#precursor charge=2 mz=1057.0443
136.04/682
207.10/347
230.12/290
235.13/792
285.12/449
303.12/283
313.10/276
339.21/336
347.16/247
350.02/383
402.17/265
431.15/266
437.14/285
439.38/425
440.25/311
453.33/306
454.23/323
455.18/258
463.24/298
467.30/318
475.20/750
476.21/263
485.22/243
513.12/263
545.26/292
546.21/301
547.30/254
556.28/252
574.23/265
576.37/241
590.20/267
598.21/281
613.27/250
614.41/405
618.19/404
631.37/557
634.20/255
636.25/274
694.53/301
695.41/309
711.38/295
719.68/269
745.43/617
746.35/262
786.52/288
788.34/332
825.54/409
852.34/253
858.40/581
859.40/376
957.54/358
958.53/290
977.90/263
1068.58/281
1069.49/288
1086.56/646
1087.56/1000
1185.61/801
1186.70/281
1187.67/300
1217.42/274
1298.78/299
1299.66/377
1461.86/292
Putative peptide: YADSQSYLVEVLNGVQTVK
Probability: 99%
Modifications: none; Molecular formula: C94H149N23O32; Theoretical neutral mass: 2112.0739 Da; Precursor mass error: +0.1 ppm; Explained intensity: 42%; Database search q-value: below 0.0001; Source protein: Cyclic nucleotide-regulated ABC bacteriocin/lantibiotic exporters (Tery_1352, Q116A9); Residues: 614-632; Residues whose order the peaks leave open: Y1-A2, Q5-S6, T17-K19
Ions assigned: y11 (1185.61), b2 (235.13), y4 (475.20), y10 (1086.56), y7 (745.43), y8 (858.40), y6 (631.37), b3 (350.02), y8 M+1 (859.40), y9 (957.54), a2 (207.10), y12 (1298.78), y13 (1461.86), y10-NH3 (1069.49), b4 (437.14), y11 M+1 (1186.70), y10-H2O (1068.58), y5 (574.23), y4 M+1 (476.21), y7 M+1 (746.35), b6-H2O (634.20), y5-H2O (556.28), y6-H2O (613.27), y3 (347.16)

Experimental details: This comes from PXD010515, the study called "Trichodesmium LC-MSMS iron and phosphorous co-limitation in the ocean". The origin of the sample is Trichodesmium erythraeum IMS101. Sample conditions: strain: IMS101. Digestion was done with trypsin. Run on Orbitrap Fusion. Fragment m/z values are accurate only to about 0.5.